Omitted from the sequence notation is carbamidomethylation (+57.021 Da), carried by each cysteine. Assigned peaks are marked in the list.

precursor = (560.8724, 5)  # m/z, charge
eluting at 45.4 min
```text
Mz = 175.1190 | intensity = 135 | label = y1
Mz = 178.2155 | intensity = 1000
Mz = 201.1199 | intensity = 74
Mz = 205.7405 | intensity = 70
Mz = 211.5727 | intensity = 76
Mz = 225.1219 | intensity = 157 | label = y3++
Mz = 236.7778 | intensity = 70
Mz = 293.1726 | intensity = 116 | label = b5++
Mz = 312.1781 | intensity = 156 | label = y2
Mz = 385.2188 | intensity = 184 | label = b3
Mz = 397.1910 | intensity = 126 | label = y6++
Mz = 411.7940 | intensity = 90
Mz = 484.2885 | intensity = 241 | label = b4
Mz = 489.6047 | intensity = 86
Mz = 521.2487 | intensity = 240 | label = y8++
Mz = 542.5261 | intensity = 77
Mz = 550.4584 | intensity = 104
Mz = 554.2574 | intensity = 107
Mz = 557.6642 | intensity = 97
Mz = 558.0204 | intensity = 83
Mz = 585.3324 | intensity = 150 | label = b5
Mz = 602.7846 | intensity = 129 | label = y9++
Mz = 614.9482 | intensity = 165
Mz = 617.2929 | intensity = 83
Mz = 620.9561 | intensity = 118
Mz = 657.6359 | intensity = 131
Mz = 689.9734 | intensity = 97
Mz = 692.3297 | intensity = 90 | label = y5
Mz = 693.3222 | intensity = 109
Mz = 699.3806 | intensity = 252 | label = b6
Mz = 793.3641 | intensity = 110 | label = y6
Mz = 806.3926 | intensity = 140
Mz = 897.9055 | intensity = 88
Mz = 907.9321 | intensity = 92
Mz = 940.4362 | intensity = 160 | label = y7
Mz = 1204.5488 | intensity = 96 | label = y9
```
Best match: IRDVTNNQEK[+114.0429]HFYTFTNEHHR 0.99
Modifications: a diglycine remnant of ubiquitin on K10
Calculated monoisotopic mass: 2799.3226 Da
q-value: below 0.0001
Taxon: Homo sapiens
Neutral mass: 2799.326 Da

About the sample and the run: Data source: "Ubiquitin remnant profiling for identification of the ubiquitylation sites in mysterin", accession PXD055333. Biological source: Homo sapiens. Experimental condition: strain: HEK293T; material: cells; genotype: mysterin RING finger mutant (H4014N) overexpression; extract: K-ε-GG ubiquitin remnant peptide enrichment. Enzyme: trypsin. The measurements used Orbitrap Fusion Lumos as the mass spectrometer and HCD for fragmentation.